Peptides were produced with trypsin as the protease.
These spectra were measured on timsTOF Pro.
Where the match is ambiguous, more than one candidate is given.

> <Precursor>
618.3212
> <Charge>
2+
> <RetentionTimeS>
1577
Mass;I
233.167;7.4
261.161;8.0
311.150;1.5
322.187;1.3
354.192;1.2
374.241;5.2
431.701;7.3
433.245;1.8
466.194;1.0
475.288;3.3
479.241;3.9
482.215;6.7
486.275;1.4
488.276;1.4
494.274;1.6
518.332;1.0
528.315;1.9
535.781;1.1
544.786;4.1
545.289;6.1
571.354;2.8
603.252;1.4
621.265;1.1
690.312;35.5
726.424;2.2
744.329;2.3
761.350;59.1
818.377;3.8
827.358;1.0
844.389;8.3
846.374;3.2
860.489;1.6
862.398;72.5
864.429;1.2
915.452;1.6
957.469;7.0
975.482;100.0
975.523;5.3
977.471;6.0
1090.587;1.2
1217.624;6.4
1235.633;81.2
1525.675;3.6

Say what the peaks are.
322.187 (y2); 482.215 (y3); 690.312 (y5); 761.350 (y6); 862.398 (y7); 431.701 (y7 2+); 975.482 (y8); 544.786 (y9 2+); 261.161 (b2); 374.241 (b3); 475.288 (b4); 744.329 (y6-NH3); 844.389 (y7-H2O); 957.469 (y8-H2O); 479.241 (y8-H2O 2+); 535.781 (y9-H2O 2+); 528.315 (b5-H2O); 233.167 (a2); 1235.633 (p)

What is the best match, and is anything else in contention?
FILTAAHC[+57.0215]FR, 99%

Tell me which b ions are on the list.
b2, b3 and b4.

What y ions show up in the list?
y2, y3, y5, y6, y7, y8 and y9.

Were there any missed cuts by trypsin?
Zero missed sites.

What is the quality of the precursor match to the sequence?
Taking 618.3213 as the calculated m/z, the error equals -0.2 ppm.